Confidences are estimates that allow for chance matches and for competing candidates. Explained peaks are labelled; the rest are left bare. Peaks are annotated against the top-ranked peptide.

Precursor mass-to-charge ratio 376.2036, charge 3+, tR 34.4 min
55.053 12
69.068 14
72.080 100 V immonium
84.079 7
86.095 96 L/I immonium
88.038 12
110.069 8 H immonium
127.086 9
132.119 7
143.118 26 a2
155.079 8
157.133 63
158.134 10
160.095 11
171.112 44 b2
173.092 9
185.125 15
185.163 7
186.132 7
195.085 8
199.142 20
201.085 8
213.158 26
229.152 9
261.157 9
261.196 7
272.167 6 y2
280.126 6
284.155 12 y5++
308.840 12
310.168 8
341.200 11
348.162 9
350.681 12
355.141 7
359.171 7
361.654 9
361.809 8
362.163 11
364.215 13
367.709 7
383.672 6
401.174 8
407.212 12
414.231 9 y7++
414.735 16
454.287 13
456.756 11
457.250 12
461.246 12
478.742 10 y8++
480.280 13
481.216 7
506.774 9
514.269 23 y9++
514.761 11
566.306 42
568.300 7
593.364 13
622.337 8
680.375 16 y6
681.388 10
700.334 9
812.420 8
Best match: VAEFLASHPR (highly likely, 95%)
Molecular formula: C51H79N15O14
Theoretical neutral mass: 1125.5931 Da
Precursor error: -3.7 ppm
Matched intensity: 36%
Bond coverage: 6 of 9
Measured neutral mass: 1125.589 Da
Order not shown by the fragments: A6-H8, P9-R10

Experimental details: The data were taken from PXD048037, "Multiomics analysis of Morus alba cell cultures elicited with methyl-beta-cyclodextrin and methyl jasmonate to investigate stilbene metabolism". Sample origin: Morus alba. Experimental condition: material: suspension culture cells; extract: total protein, phenol extraction, tryptic digest. enzyme=trypsin. Note that the data were acquired on 6550 iFunnel Q-TOF LC/MS with CID fragmentation.